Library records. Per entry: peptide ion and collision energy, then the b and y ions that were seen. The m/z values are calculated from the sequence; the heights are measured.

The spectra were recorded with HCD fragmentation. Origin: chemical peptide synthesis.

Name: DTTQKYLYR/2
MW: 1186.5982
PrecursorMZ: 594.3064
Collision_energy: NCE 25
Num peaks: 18
175.12 19 y1
217.08 16 b2
318.13 3 b3
338.18 16 y2
371.72 3 y5^2
435.75 9 y6^2
446.19 7 b4
451.27 20 y3
486.27 72 y7^2
536.79 100 y8^2
574.28 4 b5
614.33 71 y4
737.35 6 b6
742.42 38 y5
850.43 4 b7
870.48 19 y6
971.53 13 y7
1013.49 4 b8

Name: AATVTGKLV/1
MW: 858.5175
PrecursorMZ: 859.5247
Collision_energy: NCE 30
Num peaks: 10
231.17 7 y2
244.13 25 b3
343.20 22 b4
359.27 19 y3
416.29 28 y4
444.25 28 b5
501.27 11 b6
517.33 36 y5
629.36 28 b7
742.45 100 b8

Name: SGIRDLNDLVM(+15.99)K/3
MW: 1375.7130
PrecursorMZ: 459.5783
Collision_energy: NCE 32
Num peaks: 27
145.06 21 b2
147.11 23 y1
197.11 2 y3^2
207.63 2 b4^2
253.65 3 y4^2
258.14 3 b3
265.14 13 b5^2
294.15 90 y2
311.17 1 y5^2
321.68 3 b6^2
368.19 1 y6^2
378.70 5 b7^2
393.22 100 y3
414.25 9 b4
436.22 13 b8^2
506.30 33 y4
529.27 60 b5
560.29 9 y9^2
616.84 10 y10^2
621.33 34 y5
642.36 52 b6
645.35 17 y11^2
735.37 11 y6
756.40 21 b7
871.43 73 b8
984.51 5 b9
1083.58 1 b10

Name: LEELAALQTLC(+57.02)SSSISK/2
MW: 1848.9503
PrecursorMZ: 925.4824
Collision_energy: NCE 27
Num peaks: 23
147.11 3 y1
234.14 24 y2
243.13 37 b2
347.23 3 y3
372.18 52 b3
434.26 11 y4
485.26 21 b4
521.29 10 y5
556.30 24 b5
608.33 17 y6
627.33 51 b6
739.90 3 y14^2
740.42 28 b7
768.36 41 y7
868.48 10 b8
881.44 34 y8
969.53 10 b9
982.49 71 y9
1110.55 100 y10
1223.63 84 y11
1294.67 82 y12
1365.70 54 y13
1478.79 11 y14